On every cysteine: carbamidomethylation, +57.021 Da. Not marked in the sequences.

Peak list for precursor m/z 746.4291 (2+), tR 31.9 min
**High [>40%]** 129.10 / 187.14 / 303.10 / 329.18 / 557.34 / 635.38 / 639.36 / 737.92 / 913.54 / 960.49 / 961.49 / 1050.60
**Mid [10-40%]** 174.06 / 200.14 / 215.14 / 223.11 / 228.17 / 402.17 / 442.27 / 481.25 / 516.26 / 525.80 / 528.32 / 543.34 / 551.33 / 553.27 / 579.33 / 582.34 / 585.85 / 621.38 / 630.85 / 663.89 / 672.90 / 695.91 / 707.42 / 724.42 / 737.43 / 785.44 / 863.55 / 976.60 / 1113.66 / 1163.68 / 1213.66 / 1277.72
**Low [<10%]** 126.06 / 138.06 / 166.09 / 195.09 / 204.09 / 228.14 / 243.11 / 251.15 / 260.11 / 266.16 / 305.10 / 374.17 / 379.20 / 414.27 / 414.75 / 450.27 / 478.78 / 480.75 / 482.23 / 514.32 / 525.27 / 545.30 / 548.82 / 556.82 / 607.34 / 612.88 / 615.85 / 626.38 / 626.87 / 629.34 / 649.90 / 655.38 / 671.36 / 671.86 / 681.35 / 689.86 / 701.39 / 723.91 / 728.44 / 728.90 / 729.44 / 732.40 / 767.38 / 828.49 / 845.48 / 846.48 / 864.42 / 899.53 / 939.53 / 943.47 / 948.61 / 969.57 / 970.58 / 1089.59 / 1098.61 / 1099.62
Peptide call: TINIHKRIHGVGF
Reliability: 99%
Other candidates: none
Formula: C68H110N22O16 | Precursor mass error: -2.3 ppm | Intensity explained: 58% | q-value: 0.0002 | From protein: Large ribosomal subunit protein eL31 (RPL31, P62899) | Residues whose order the peaks leave open: none
Identified fragments:
166.09	y1
223.11	y2
379.20	y4
516.26	y5
629.34	y6
785.44	y7
913.54	y8
1050.60	y9
525.80	y9 2+
1163.68	y10
582.34	y10 2+
1277.72	y11
639.36	y11 2+
695.91	y12 2+
215.14	b2
329.18	b3
442.27	b4
579.33	b5
707.42	b6
976.60	b8
1113.66	b9
557.34	b9 2+
585.85	b10 2+
635.38	b11 2+
663.89	b12 2+
630.85	y11-NH3 2+
548.82	b9-NH3 2+
626.38	b11-H2O 2+
626.87	b11-NH3 2+
655.38	b12-NH3 2+
187.14	a2
414.27	a4
551.33	a5
948.61	a8
737.43	p-H2O 2+
737.92	p-NH3 2+
195.09	HG internal
200.14	IN-CO internal
228.14	IN internal
251.15	IH internal
266.16	HK internal

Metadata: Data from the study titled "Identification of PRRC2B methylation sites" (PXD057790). The sample material stems from Homo sapiens. Protein digestion was performed with chymotrypsin. Fragmentation by HCD; spectra measured on Q Exactive.